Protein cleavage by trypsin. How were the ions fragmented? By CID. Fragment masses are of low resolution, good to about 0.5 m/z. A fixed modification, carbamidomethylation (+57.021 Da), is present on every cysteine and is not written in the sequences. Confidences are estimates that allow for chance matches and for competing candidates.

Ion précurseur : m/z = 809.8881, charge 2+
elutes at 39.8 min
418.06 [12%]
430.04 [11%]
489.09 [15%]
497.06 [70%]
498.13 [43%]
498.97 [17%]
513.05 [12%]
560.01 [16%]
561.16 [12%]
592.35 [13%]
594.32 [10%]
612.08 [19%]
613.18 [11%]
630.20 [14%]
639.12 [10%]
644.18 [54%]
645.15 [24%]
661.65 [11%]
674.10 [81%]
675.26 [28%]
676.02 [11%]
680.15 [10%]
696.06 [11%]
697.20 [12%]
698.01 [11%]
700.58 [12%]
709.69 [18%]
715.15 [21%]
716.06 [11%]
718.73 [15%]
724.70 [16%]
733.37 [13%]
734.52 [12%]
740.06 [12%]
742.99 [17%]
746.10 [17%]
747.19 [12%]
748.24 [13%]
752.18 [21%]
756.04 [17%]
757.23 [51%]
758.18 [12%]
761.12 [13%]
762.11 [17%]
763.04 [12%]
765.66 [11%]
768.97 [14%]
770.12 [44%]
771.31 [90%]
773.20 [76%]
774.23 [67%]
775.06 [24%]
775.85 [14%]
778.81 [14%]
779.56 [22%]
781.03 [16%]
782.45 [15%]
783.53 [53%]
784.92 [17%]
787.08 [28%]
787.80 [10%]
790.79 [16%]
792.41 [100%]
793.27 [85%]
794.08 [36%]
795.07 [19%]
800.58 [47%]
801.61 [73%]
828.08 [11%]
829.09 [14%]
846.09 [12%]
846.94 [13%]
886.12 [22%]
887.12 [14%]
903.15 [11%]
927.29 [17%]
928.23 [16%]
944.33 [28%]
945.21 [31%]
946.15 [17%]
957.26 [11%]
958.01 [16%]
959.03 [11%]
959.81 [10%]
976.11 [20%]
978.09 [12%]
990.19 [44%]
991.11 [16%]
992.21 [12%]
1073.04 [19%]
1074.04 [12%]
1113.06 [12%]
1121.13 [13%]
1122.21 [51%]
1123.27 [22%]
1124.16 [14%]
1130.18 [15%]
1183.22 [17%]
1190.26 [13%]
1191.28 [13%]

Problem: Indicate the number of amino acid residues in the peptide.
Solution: It contains 16 residues.

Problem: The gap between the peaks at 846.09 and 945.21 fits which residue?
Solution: Measured gap 99.12 versus residue mass 99.07: a match to valine (V).

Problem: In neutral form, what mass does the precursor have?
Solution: A neutral mass of 1617.762 Da follows from (m/z − 1.00728) × 2.

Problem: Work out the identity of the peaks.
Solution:
ion	m/z
y3	418.06
y4	489.09
y5	560.01
y6	674.10
y7	773.20
y8	886.12
y9	957.26
b9	846.09
b10	945.21
b7-H2O	644.18
b8-H2O	715.15
b10-H2O	927.29
precursor-H2O++	800.58
b7-H2O isotope	645.15
y6 isotope	675.26
b8-H2O isotope	716.06
y8 isotope	887.12
b10 isotope	946.15

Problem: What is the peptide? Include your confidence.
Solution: SIDGSSDAIVNAANER 99%

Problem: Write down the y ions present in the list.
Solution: y3, y4, y5, y6, y7, y8 and y9.

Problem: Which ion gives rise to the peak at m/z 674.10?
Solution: Peak m/z 674.10 -> y6: the last 6 residues (NAANER), charge 1+.